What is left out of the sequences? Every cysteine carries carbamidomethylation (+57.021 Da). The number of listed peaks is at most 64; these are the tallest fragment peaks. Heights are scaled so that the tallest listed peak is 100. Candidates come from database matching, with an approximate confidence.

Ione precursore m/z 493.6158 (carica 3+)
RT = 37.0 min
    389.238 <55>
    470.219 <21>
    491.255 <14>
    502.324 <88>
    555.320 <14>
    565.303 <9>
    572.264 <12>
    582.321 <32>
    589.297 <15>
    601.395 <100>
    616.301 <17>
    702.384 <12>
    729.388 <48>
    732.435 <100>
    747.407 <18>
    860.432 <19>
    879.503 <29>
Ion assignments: 389.24: y3+; 502.32: y4+; 582.32: b5-H2O+; 601.40: y5+; 729.39: b6-H2O+; 732.44: y6+; 747.41: b6+; 860.43: b7-H2O+; 879.50: y7+
Candidate sequences:
  QKTELFMVLIEK: 0.90
Modified residues: none
Bonds covered: 5 of 11
Observed mass: 1477.826 Da
Residues whose order the peaks leave open: Q1-L5, I10-K12

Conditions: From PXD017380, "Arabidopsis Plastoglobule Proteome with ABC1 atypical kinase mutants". Taxon: Arabidopsis thaliana. Sample conditions: strain: Col-0; time: 2.5 weeks growth; medium: soil, 16 hour photoperiod. Enzyme used for proteolysis: trypsin. For these measurements the instrument was Q Exactive.